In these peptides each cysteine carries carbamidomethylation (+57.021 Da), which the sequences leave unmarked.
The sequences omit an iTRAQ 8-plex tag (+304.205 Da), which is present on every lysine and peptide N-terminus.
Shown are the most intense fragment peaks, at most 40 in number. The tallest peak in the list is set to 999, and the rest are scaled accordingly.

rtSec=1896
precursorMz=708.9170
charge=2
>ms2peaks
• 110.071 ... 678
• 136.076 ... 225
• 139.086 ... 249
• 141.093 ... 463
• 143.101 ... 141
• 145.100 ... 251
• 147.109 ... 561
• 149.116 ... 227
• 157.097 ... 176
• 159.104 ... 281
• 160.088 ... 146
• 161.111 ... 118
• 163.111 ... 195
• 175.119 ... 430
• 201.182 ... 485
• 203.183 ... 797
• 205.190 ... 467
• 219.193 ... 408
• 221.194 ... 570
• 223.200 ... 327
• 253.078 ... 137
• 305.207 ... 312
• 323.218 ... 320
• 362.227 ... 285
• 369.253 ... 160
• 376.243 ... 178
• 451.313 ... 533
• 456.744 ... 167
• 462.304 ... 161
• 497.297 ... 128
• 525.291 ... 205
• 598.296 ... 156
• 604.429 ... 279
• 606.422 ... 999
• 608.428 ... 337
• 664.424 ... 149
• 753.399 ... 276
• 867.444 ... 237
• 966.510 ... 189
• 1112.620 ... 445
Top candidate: GYLDNVK (95%)
Modifications: only the fixed ones; Elemental formula: C50[13C]14H105N15[15N]2O18; Monoisotopic mass: 1415.8234 Da; Mass error: -2.8 ppm; Explained intensity: 20%; Bonds covered: 5 of 6; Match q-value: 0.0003; Observed mass: 1415.819 Da; Stretches of unproven order: L3-D4
Explained peaks:
451.313  y1
664.424  y3
362.227  b1
525.291  b2
753.399  b4
867.444  b5
966.510  b6
497.297  a2
136.076  imm(Y)
305.207  tag ion

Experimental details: The sample was prepared from Penaeus vannamei. Experimental condition: material: hepatopancreas; treatment: white spot syndrome virus infection; time: 12 h post infection. The sample was digested using trypsin. The instrument in this experiment was Q Exactive HF.